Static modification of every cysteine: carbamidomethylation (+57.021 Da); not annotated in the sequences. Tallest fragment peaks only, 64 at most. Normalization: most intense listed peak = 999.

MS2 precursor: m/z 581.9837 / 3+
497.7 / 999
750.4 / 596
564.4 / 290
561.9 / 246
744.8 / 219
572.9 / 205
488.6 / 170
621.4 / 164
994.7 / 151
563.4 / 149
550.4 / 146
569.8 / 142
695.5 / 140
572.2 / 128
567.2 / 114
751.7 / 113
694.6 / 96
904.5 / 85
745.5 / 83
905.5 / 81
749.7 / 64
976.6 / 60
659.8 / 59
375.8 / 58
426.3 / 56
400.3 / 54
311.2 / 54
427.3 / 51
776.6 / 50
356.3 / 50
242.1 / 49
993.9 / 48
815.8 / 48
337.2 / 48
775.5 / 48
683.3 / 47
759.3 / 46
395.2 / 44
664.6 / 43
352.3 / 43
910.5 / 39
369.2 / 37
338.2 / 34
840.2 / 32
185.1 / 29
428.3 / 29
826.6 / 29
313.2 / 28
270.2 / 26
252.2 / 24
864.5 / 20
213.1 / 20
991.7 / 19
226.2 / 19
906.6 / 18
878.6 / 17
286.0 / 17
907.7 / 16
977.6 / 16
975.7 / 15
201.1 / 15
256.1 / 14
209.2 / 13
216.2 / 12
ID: HAIDIAEPGDTVVLASK[Label:13C(6)15N(2)]
ID confidence: 99%
Monoisotopic mass: 1742.9294 Da; Precursor mass error: -0.1 ppm; Cleavages seen: 7 of 16; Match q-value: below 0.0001; Taxon: Staphylococcus aureus; Residues the ladder does not order: H1-I5, P8-G9, D10-V13, S16-K17
Explained peaks:
497.7 / 999 <y10²⁺>
750.4 / 596 <b7>
564.4 / 290 <?>
561.9 / 246 <?>
744.8 / 219 <?>
572.9 / 205 <?>
488.6 / 170 <?>
621.4 / 164 <b6>
994.7 / 151 <y10>
563.4 / 149 <?>
550.4 / 146 <b5>
569.8 / 142 <?>
695.5 / 140 <?>
572.2 / 128 <?>
567.2 / 114 <?>
751.7 / 113 <b15²⁺>
694.6 / 96 <?>
904.5 / 85 <b9>
745.5 / 83 <?>
905.5 / 81 <?>
749.7 / 64 <?>
976.6 / 60 <y10-H2O>
659.8 / 59 <b13²⁺>
375.8 / 58 <b7²⁺>
426.3 / 56 <y4>
400.3 / 54 <?>
311.2 / 54 <b6²⁺>
427.3 / 51 <?>
776.6 / 50 <?>
356.3 / 50 <?>
242.1 / 49 <y2>
993.9 / 48 <?>
815.8 / 48 <?>
337.2 / 48 <?>
775.5 / 48 <?>
683.3 / 47 <?>
759.3 / 46 <?>
395.2 / 44 <?>
664.6 / 43 <?>
352.3 / 43 <?>
910.5 / 39 <?>
369.2 / 37 <?>
338.2 / 34 <?>
840.2 / 32 <?>
185.1 / 29 <?>
428.3 / 29 <?>
826.6 / 29 <?>
313.2 / 28 <y3>
270.2 / 26 <?>
252.2 / 24 <?>
864.5 / 20 <?>
213.1 / 20 <?>
991.7 / 19 <?>
226.2 / 19 <?>
906.6 / 18 <?>
878.6 / 17 <?>
286.0 / 17 <?>
907.7 / 16 <?>
977.6 / 16 <y10-H2O 13C>
975.7 / 15 <?>
201.1 / 15 <?>
256.1 / 14 <?>
209.2 / 13 <?>
216.2 / 12 <?>

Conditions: The material is from Staphylococcus aureus subsp. aureus str. Newman. The sample: strain: Newman; material: cells; medium: chemically defined medium without methionine; treatment: methionine addition after methionine deprivation; dose: 10 mM methionine. The proteins had been digested by trypsin. Fragment masses are of low resolution, good to about 0.5 m/z.